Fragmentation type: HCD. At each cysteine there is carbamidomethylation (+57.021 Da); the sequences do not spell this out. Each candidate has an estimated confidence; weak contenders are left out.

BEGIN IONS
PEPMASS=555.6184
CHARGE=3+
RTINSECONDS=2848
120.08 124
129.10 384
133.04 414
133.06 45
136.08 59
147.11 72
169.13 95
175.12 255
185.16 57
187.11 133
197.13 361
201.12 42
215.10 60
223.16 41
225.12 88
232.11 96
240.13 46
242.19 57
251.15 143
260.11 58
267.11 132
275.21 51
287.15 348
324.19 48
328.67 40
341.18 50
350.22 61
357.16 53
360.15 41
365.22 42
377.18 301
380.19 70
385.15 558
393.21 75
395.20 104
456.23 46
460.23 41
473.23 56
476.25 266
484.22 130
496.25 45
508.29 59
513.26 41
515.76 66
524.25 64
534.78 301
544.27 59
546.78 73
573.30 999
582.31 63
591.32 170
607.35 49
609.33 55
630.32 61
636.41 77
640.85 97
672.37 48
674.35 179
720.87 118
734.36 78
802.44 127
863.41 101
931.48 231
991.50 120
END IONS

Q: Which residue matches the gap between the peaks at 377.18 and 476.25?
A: Between the peaks lies a gap of 99.07, matching valine (V), for which the residue mass is 99.07.

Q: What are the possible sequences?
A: (pyro)-QLCVLHEKTPVSDR [0.99]

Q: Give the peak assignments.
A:
133.04 Imm-C(cam)
175.12 y1+
187.11 internal VS
197.13 a2+
223.16 internal LH-CO
225.12 b2+
232.11 internal CV-CO
251.15 internal LH
260.11 internal CV
267.11 internal HE
287.15 y5++
328.67 y6-H2O++
350.22 internal VLH
357.16 a3+
360.15 y3-NH3+
377.18 y3+
380.19 internal LHE
385.15 b3+
393.21 y7-NH3++
395.20 internal HEK
456.23 a4+
476.25 y4+
484.22 b4+
496.25 b8++
508.29 internal LHEK
534.78 y9++
546.78 b9++
573.30 y5+
582.31 y10-H2O++
591.32 y10++
640.85 y11++
674.35 y6+
720.87 y12++
734.36 b6+
802.44 y7+
863.41 b7+
931.48 y8+
991.50 b8+